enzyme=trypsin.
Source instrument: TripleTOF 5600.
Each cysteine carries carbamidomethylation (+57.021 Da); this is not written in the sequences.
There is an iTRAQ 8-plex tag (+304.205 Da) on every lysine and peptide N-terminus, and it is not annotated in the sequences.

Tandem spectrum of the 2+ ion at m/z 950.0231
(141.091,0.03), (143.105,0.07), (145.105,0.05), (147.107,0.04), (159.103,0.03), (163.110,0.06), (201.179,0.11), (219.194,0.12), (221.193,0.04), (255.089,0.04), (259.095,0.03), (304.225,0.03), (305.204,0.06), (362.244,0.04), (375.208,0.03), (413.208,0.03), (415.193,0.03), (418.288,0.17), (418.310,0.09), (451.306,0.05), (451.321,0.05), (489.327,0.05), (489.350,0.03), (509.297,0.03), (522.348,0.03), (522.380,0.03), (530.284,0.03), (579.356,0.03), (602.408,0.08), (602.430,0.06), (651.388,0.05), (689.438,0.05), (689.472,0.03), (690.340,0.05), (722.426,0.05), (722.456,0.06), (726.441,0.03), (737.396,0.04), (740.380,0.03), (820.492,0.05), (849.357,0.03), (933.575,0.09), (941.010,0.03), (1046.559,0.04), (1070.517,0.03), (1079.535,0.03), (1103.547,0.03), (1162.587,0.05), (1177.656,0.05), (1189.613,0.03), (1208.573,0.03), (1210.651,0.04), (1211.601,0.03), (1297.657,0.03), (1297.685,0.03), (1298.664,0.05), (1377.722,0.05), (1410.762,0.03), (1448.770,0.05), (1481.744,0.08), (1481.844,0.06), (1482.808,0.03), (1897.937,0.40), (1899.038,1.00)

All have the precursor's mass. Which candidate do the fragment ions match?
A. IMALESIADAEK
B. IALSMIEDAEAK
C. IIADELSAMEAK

Final answer: B, IALSMIEDAEAK. b and y ions matched in the spectrum: 5 for A, 17 for B and 9 for C.

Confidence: 99%
Fragment matches: 418.288 b(1), 451.321 y(1), 489.327 b(2), 522.348 y(2), 602.408 b(3), 651.388 y(3), 689.438 b(4), 722.426 y(4), 820.492 b(5), 933.575 b(6), 941.010 parent-18^2, 1177.656 b(8), 1210.651 y(8), 1297.657 y(9), 1377.722 b(10), 1410.762 y(10), 1448.770 b(11), 1481.744 y(11)